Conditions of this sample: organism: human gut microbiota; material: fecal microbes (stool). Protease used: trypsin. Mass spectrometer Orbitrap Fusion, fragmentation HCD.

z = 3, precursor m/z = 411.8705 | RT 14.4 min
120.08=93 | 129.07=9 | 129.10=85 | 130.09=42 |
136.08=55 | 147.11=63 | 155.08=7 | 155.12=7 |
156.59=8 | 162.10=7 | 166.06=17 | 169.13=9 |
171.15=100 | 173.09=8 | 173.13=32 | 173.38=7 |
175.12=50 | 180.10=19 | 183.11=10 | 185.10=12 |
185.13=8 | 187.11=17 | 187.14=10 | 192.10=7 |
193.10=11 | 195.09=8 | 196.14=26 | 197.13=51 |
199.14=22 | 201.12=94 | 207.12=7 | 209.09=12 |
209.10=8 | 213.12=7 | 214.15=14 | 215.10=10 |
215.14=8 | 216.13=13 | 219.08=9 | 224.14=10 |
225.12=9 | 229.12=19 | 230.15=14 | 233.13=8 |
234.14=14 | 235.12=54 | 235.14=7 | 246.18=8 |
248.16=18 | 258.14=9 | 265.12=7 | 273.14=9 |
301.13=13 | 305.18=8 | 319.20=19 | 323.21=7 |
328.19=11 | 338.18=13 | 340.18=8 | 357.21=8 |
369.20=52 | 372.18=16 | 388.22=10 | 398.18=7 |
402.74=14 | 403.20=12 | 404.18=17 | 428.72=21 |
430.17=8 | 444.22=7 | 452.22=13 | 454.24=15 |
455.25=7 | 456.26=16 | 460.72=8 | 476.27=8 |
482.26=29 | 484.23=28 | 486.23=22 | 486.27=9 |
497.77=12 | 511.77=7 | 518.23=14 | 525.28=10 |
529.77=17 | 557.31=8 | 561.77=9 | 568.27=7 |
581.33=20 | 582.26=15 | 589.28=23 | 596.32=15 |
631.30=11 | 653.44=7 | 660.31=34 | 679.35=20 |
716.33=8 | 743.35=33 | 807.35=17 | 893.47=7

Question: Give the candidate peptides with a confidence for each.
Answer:
- VVDLM[Oxidation]AHM[Oxidation]ASK (99%)

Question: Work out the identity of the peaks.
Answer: 147.11 = y1, 234.14 = y2, 305.18 = y3, 452.22 = y4, 589.28 = y5, 660.31 = y6, 807.35 = y7, 404.18 = y7++, 460.72 = y8++, 518.23 = y9++, 199.14 = b2, 129.10 = y1-H2O, 130.09 = y1-NH3, 216.13 = y2-H2O, 388.22 = y4-CH4SO, 525.28 = y5-CH4SO, 596.32 = y6-CH4SO, 743.35 = y7-CH4SO, 372.18 = y7-CH4SO++, 428.72 = y8-CH4SO++, 486.23 = y9-CH4SO++, 581.33 = b6-CH4SO, 171.15 = a2, 328.19 = int. VDL

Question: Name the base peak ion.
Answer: m/z 171.15 corresponds to a2, i.e. the first 2 residues (VV), charge 1+, minus CO.

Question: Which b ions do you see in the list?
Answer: b2.

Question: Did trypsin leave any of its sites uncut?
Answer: None.

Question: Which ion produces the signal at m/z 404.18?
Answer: You are looking at y7++ at m/z 404.18, which corresponds to the last 7 residues (MAHMASK), charge 2+.